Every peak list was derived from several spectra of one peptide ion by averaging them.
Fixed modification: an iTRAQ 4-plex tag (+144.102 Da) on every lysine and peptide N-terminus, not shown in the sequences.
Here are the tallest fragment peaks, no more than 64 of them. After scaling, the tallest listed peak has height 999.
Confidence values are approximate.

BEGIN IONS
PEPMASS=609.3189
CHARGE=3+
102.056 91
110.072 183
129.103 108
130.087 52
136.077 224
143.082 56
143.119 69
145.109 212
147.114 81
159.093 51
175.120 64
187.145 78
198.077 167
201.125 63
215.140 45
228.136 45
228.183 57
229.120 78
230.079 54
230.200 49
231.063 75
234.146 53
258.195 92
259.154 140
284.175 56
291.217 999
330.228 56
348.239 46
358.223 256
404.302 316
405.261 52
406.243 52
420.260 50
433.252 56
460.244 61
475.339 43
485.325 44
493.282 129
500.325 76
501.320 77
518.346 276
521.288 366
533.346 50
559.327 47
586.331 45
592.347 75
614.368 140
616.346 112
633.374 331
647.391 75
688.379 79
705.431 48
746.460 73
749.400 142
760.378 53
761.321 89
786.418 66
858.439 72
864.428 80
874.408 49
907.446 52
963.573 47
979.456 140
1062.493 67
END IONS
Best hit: NVYLDDDTLDNLK
Estimated confidence: 99%
Other candidates: nothing close
Backbone bonds with an ion: 11 of 12 | Stretches of unproven order: L4-D5
Matched peaks: 291.217 is y1, 521.288 is b3, 633.374 is y4, 404.302 is y2, 518.346 is y3, 358.223 is b2, 136.077 is immonium Y, 145.109 is whole tag, 749.400 is b5, 979.456 is b7, 259.154 is b1, 864.428 is b6, 187.145 is int. TL-CO, 229.120 is int. LD, 501.320 is y3-NH3, 231.063 is int. DD, 746.460 is y5, 1062.493 is b8-H2O, 201.125 is int. LD-CO, 330.228 is a2, 230.079 is int. DN, 228.136 is int. NL, 215.140 is int. TL

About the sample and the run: The analysed material came from Plasmodium falciparum. For these spectra the fragmentation method was HCD.